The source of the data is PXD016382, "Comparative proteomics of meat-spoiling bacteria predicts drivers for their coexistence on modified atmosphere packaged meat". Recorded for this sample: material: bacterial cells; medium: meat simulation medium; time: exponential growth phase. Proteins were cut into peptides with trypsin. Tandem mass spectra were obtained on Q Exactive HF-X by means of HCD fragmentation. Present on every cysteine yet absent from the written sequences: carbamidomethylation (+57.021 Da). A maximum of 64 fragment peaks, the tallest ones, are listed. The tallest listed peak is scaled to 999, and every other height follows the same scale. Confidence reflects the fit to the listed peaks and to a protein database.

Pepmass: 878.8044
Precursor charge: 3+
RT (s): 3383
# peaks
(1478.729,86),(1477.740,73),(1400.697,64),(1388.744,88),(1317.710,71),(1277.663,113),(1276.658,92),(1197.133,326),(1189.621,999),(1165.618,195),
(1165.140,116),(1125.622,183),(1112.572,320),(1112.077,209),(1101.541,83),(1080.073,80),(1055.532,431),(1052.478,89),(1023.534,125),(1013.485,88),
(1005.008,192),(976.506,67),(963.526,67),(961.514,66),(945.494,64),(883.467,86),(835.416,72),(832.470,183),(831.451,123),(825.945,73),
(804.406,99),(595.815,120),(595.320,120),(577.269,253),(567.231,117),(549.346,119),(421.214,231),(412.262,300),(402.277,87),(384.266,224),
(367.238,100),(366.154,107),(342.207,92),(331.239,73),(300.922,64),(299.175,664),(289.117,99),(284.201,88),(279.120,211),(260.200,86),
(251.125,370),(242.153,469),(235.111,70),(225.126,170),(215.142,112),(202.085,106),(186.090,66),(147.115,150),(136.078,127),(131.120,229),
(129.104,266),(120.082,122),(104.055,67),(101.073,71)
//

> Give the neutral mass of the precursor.
In daltons, 2633.391, from (m/z − 1.00728) × 3.

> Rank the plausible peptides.
IQGLITGADDYVAKPFNPLEVM(+15.99)AR
Match confidence: near certain, 99%
Close rivals: none

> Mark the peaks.
101.073 is imm(Q); 104.055 is imm(M); 120.082 is imm(F); 136.078 is imm(Y); 186.090 is internal QG; 215.142 is internal IT; 225.126 is b2-NH3; 242.153 is b2; 284.201 is internal GLI; 299.175 is b3; 342.207 is internal LEV; 384.266 is a4; 412.262 is b4; 825.945 is y14²⁺; 831.451 is y7; 883.467 is y15²⁺; 945.494 is y8; 1005.008 is y18²⁺; 1023.534 is y19-CH4SO²⁺; 1055.532 is y19²⁺; 1080.073 is y20-CH4SO²⁺; 1112.077 is y20²⁺; 1112.572 is y20²⁺ M+1; 1125.622 is y10-CH4SO; 1189.621 is y10; 1197.133 is y22²⁺; 1317.710 is y11; 1388.744 is y12